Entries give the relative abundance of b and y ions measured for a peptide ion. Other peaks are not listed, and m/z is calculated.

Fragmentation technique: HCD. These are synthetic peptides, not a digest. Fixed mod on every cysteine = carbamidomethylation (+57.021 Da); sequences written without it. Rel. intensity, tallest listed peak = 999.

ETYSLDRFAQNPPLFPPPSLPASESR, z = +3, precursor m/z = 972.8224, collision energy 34
MZ=175.119, i=194, annotation=y1+
MZ=262.151, i=168, annotation=y2+
MZ=472.246, i=54, annotation=y9++
MZ=520.772, i=612, annotation=y10++
MZ=569.299, i=487, annotation=y11++
MZ=646.315, i=350, annotation=y6+
MZ=663.310, i=67, annotation=b11++
MZ=846.432, i=97, annotation=y8+
MZ=943.484, i=463, annotation=y9+
MZ=1040.537, i=509, annotation=y10+
MZ=1083.510, i=67, annotation=b9+
MZ=1137.590, i=999, annotation=y11+
MZ=1211.569, i=146, annotation=b10+
MZ=1284.658, i=160, annotation=y12+
MZ=1325.612, i=363, annotation=b11+
MZ=1494.795, i=73, annotation=y14+
MZ=1779.870, i=62, annotation=b15+

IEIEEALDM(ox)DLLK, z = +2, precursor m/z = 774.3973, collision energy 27
MZ=147.113, i=80, annotation=y1+
MZ=243.134, i=999, annotation=b2+
MZ=260.197, i=64, annotation=y2+
MZ=356.218, i=161, annotation=b3+
MZ=373.281, i=30, annotation=y3+
MZ=432.231, i=10, annotation=y7++
MZ=467.749, i=10, annotation=y8++
MZ=485.261, i=93, annotation=b4+
MZ=488.308, i=44, annotation=y4+
MZ=532.271, i=18, annotation=y9++
MZ=596.792, i=23, annotation=y10++
MZ=614.303, i=51, annotation=b5+
MZ=635.343, i=121, annotation=y5+
MZ=653.334, i=123, annotation=y11++
MZ=685.340, i=111, annotation=b6+
MZ=717.855, i=8, annotation=y12++
MZ=750.370, i=306, annotation=y6+
MZ=798.424, i=22, annotation=b7+
MZ=863.454, i=343, annotation=y7+
MZ=913.451, i=11, annotation=b8+
MZ=934.491, i=409, annotation=y8+
MZ=1063.534, i=421, annotation=y9+
MZ=1175.514, i=32, annotation=b10+
MZ=1192.577, i=446, annotation=y10+
MZ=1288.598, i=23, annotation=b11+
MZ=1305.661, i=348, annotation=y11+
MZ=1401.682, i=7, annotation=b12+
MZ=1434.703, i=40, annotation=y12+

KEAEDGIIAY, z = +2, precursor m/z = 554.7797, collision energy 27
MZ=182.081, i=799, annotation=y1+
MZ=253.118, i=641, annotation=y2+
MZ=258.145, i=17, annotation=b2+
MZ=329.182, i=10, annotation=b3+
MZ=366.202, i=55, annotation=y3+
MZ=372.182, i=28, annotation=b7++
MZ=428.724, i=83, annotation=b8++
MZ=458.225, i=28, annotation=b4+
MZ=464.243, i=23, annotation=b9++
MZ=573.251, i=40, annotation=b5+
MZ=630.273, i=86, annotation=b6+
MZ=743.357, i=998, annotation=b7+
MZ=856.441, i=999, annotation=b8+
MZ=927.478, i=526, annotation=b9+

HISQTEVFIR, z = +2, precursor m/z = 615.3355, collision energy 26
MZ=175.119, i=41, annotation=y1+
MZ=251.150, i=644, annotation=b2+
MZ=288.203, i=9, annotation=y2+
MZ=338.182, i=28, annotation=b3+
MZ=398.203, i=5, annotation=b7++
MZ=435.271, i=19, annotation=y3+
MZ=466.241, i=15, annotation=b4+
MZ=471.738, i=4, annotation=b8++
MZ=534.340, i=37, annotation=y4+
MZ=546.806, i=12, annotation=y9++
MZ=567.289, i=11, annotation=b5+
MZ=663.382, i=28, annotation=y5+
MZ=696.331, i=19, annotation=b6+
MZ=764.430, i=53, annotation=y6+
MZ=795.400, i=20, annotation=b7+
MZ=892.489, i=52, annotation=y7+
MZ=942.468, i=18, annotation=b8+
MZ=979.521, i=999, annotation=y8+
MZ=1055.552, i=16, annotation=b9+
MZ=1092.605, i=163, annotation=y9+

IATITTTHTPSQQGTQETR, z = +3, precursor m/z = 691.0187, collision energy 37
MZ=175.119, i=169, annotation=y1+
MZ=185.128, i=308, annotation=b2+
MZ=276.167, i=226, annotation=y2+
MZ=286.176, i=155, annotation=b3+
MZ=533.268, i=43, annotation=y4+
MZ=616.797, i=34, annotation=y11++
MZ=634.315, i=42, annotation=y5+
MZ=685.326, i=50, annotation=y12++
MZ=690.859, i=71, annotation=b13++
MZ=691.337, i=656, annotation=y6+
MZ=819.396, i=198, annotation=y7+
MZ=836.898, i=76, annotation=y15++
MZ=943.964, i=40, annotation=y17++
MZ=947.454, i=62, annotation=y8+
MZ=1034.486, i=83, annotation=y9+
MZ=1131.539, i=999, annotation=y10+
MZ=1232.587, i=241, annotation=y11+
MZ=1369.646, i=78, annotation=y12+
MZ=1470.693, i=50, annotation=y13+

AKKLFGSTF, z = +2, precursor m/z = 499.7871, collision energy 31
MZ=166.086, i=999, annotation=y1+
MZ=200.139, i=247, annotation=b2+
MZ=267.134, i=545, annotation=y2+
MZ=328.234, i=67, annotation=b3+
MZ=366.724, i=19, annotation=b7++
MZ=411.187, i=26, annotation=y4+
MZ=417.248, i=121, annotation=b8++
MZ=441.318, i=183, annotation=b4+
MZ=464.269, i=77, annotation=y8++
MZ=558.256, i=84, annotation=y5+
MZ=588.387, i=193, annotation=b5+
MZ=645.408, i=120, annotation=b6+
MZ=732.440, i=223, annotation=b7+
MZ=799.435, i=552, annotation=y7+
MZ=833.488, i=240, annotation=b8+
MZ=927.530, i=48, annotation=y8+

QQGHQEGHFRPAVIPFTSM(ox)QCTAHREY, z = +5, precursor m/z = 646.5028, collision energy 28
MZ=257.124, i=57, annotation=b2+
MZ=302.646, i=30, annotation=y4++
MZ=451.205, i=30, annotation=b4+
MZ=467.225, i=182, annotation=y3+
MZ=468.703, i=54, annotation=y7++
MZ=491.576, i=65, annotation=b13+++
MZ=516.219, i=21, annotation=y12+++
MZ=529.271, i=50, annotation=b14+++
MZ=532.733, i=35, annotation=y8++
MZ=548.570, i=391, annotation=y13+++
MZ=604.284, i=218, annotation=y4+
MZ=606.250, i=87, annotation=y9++
MZ=619.287, i=68, annotation=y15+++
MZ=649.766, i=213, annotation=y10++
MZ=675.317, i=187, annotation=y17+++
MZ=675.321, i=187, annotation=y5+
MZ=687.327, i=74, annotation=b12++
MZ=700.290, i=494, annotation=y11++
MZ=708.306, i=51, annotation=b6+
MZ=727.351, i=26, annotation=y18+++
MZ=736.861, i=309, annotation=b13++
MZ=765.327, i=44, annotation=b7+
MZ=773.824, i=286, annotation=y12++
MZ=776.369, i=323, annotation=y6+
MZ=776.374, i=323, annotation=y19+++
MZ=793.403, i=231, annotation=b14++
MZ=822.351, i=999, annotation=y13++
MZ=878.893, i=17, annotation=y14++
MZ=936.399, i=146, annotation=y7+
MZ=991.461, i=18, annotation=y25+++
MZ=1064.458, i=94, annotation=y8+
MZ=1298.525, i=22, annotation=y10+
MZ=1399.573, i=24, annotation=y11+

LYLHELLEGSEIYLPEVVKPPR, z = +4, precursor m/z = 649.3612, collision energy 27
MZ=175.119, i=6, annotation=y1+
MZ=249.163, i=138, annotation=y4++
MZ=272.172, i=5, annotation=y2+
MZ=277.155, i=151, annotation=b2+
MZ=345.550, i=6, annotation=y9+++
MZ=348.232, i=17, annotation=y6++
MZ=369.224, i=102, annotation=y3+
MZ=385.216, i=14, annotation=b6++
MZ=390.239, i=69, annotation=b3+
MZ=399.905, i=12, annotation=y10+++
MZ=412.753, i=8, annotation=y7++
MZ=437.599, i=38, annotation=y11+++
MZ=441.758, i=16, annotation=b7++
MZ=461.279, i=734, annotation=y8++
MZ=497.319, i=40, annotation=y4+
MZ=506.279, i=61, annotation=b8++
MZ=509.624, i=7, annotation=y13+++
MZ=517.821, i=310, annotation=y9++
MZ=527.298, i=17, annotation=b4+
MZ=534.790, i=49, annotation=b9++
MZ=578.306, i=46, annotation=b10++
MZ=596.388, i=53, annotation=y5+
MZ=599.353, i=999, annotation=y10++
MZ=642.827, i=69, annotation=b11++
MZ=655.895, i=491, annotation=y11++
MZ=695.456, i=27, annotation=y6+
MZ=699.369, i=16, annotation=b12++
MZ=720.417, i=142, annotation=y12++
MZ=735.735, i=6, annotation=y19+++
MZ=763.932, i=54, annotation=y13++
MZ=769.424, i=170, annotation=b6+
MZ=773.430, i=14, annotation=y20+++
MZ=792.443, i=142, annotation=y14++
MZ=824.499, i=15, annotation=y7+
MZ=827.784, i=7, annotation=y21+++
MZ=856.965, i=66, annotation=y15++
MZ=882.508, i=147, annotation=b7+
MZ=921.552, i=222, annotation=y8+
MZ=1011.551, i=123, annotation=b8+
MZ=1034.636, i=27, annotation=y9+
MZ=1068.572, i=84, annotation=b9+
MZ=1155.604, i=34, annotation=b10+
MZ=1197.699, i=17, annotation=y10+
MZ=1284.647, i=102, annotation=b11+
MZ=1397.731, i=10, annotation=b12+

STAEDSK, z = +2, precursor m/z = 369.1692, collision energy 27
MZ=147.113, i=164, annotation=y1+
MZ=189.087, i=243, annotation=b2+
MZ=234.145, i=535, annotation=y2+
MZ=275.129, i=6, annotation=y5++
MZ=325.653, i=42, annotation=y6++
MZ=349.172, i=204, annotation=y3+
MZ=478.214, i=190, annotation=y4+
MZ=549.251, i=999, annotation=y5+
MZ=650.299, i=133, annotation=y6+

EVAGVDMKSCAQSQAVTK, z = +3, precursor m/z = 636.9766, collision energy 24
MZ=147.113, i=40, annotation=y1+
MZ=229.118, i=148, annotation=b2+
MZ=248.160, i=51, annotation=y2+
MZ=300.155, i=44, annotation=b3+
MZ=357.177, i=29, annotation=b4+
MZ=381.211, i=30, annotation=y7++
MZ=416.730, i=19, annotation=y8++
MZ=418.266, i=21, annotation=y4+
MZ=604.309, i=147, annotation=y11++
MZ=633.357, i=124, annotation=y6+
MZ=669.829, i=211, annotation=y12++
MZ=727.342, i=905, annotation=y13++
MZ=761.415, i=53, annotation=y7+
MZ=776.877, i=235, annotation=y14++
MZ=805.387, i=560, annotation=y15++
MZ=831.385, i=20, annotation=b16++
MZ=840.906, i=999, annotation=y16++
MZ=881.909, i=25, annotation=b17++
MZ=992.483, i=29, annotation=y9+
MZ=1079.515, i=62, annotation=y10+

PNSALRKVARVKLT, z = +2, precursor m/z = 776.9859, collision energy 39
MZ=212.103, i=798, annotation=b2+
MZ=299.135, i=560, annotation=b3+
MZ=370.172, i=299, annotation=b4+
MZ=547.333, i=334, annotation=b10++
MZ=660.915, i=999, annotation=b12++
MZ=717.457, i=199, annotation=b13++
MZ=786.520, i=289, annotation=y7+
MZ=914.615, i=344, annotation=y8+
MZ=1192.727, i=248, annotation=b11+

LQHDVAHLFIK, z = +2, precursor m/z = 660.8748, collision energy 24
MZ=147.113, i=57, annotation=y1+
MZ=242.150, i=151, annotation=b2+
MZ=260.197, i=71, annotation=y2+
MZ=379.209, i=103, annotation=b3+
MZ=401.204, i=11, annotation=b7++
MZ=407.265, i=56, annotation=y3+
MZ=457.746, i=50, annotation=b8++
MZ=494.236, i=56, annotation=b4+
MZ=520.349, i=39, annotation=y4+
MZ=531.280, i=163, annotation=b9++
MZ=540.303, i=999, annotation=y9++
MZ=587.822, i=150, annotation=b10++
MZ=593.304, i=65, annotation=b5+
MZ=604.333, i=81, annotation=y10++
MZ=657.408, i=59, annotation=y5+
MZ=664.341, i=38, annotation=b6+
MZ=728.445, i=87, annotation=y6+
MZ=801.400, i=33, annotation=b7+
MZ=827.514, i=75, annotation=y7+
MZ=914.484, i=52, annotation=b8+
MZ=942.541, i=162, annotation=y8+
MZ=1061.553, i=76, annotation=b9+
MZ=1079.600, i=309, annotation=y9+
MZ=1174.637, i=50, annotation=b10+

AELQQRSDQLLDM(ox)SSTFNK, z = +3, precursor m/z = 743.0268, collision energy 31
MZ=147.113, i=427, annotation=y1+
MZ=201.087, i=241, annotation=b2+
MZ=261.156, i=429, annotation=y2+
MZ=314.171, i=253, annotation=b3+
MZ=408.224, i=252, annotation=y3+
MZ=442.230, i=104, annotation=b4+
MZ=464.728, i=169, annotation=b8++
MZ=509.272, i=233, annotation=y4+
MZ=528.757, i=900, annotation=b9++
MZ=529.745, i=311, annotation=y9++
MZ=585.299, i=417, annotation=b10++
MZ=586.287, i=129, annotation=y10++
MZ=596.304, i=232, annotation=y5+
MZ=683.336, i=487, annotation=y6+
MZ=699.355, i=159, annotation=b12++
MZ=726.389, i=162, annotation=b6+
MZ=813.421, i=105, annotation=b7+
MZ=829.396, i=212, annotation=y14++
MZ=830.371, i=349, annotation=y7+
MZ=893.425, i=586, annotation=y15++
MZ=928.448, i=444, annotation=b8+
MZ=945.398, i=999, annotation=y8+
MZ=957.455, i=354, annotation=y16++
MZ=1056.507, i=858, annotation=b9+
MZ=1058.482, i=759, annotation=y9+
MZ=1169.591, i=474, annotation=b10+
MZ=1171.566, i=144, annotation=y10+
MZ=1282.675, i=212, annotation=b11+